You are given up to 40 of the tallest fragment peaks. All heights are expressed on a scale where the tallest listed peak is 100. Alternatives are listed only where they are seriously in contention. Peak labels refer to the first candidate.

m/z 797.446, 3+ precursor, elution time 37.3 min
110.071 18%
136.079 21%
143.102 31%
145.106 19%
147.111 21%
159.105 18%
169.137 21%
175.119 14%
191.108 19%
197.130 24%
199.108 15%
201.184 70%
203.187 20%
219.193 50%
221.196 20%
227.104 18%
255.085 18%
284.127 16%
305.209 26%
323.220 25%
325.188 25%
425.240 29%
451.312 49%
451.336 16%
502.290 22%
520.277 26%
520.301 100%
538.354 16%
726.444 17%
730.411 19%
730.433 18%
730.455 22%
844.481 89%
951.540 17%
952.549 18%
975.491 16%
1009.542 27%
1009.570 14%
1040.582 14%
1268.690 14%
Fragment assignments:
520.30: b2
844.48: b5
451.31: y1
425.24: int. PVID
325.19: int. NPL
502.29: b2-H2O
952.55: y5
730.43: b4
726.44: y3
1009.57: y6
1268.69: b9
Best match: (+304.21)-TNPLNPVIDLGPEFQK(+304.21) - 0.99
Mods: an iTRAQ 8-plex tag on the N-terminus and an iTRAQ 8-plex tag on K16 | Formula: C95[13C]14H176N26[15N]2O31 | Monoisotopic mass: 2389.3467 Da | Share of listed intensity explained: 38% | Backbone bonds with an ion: 8 of 15 | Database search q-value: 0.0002 | Observed mass: 2389.316 Da

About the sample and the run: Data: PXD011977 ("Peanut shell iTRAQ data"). This one is from Arachis hypogaea. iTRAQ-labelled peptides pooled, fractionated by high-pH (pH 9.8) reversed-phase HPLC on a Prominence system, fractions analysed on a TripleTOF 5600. The sample: run type: fraction series; material: shell; extract: high-pH reversed-phase peptide fraction; itraq channels: mixed treatment conditions. The digest was prepared with trypsin. Run on TripleTOF 5600.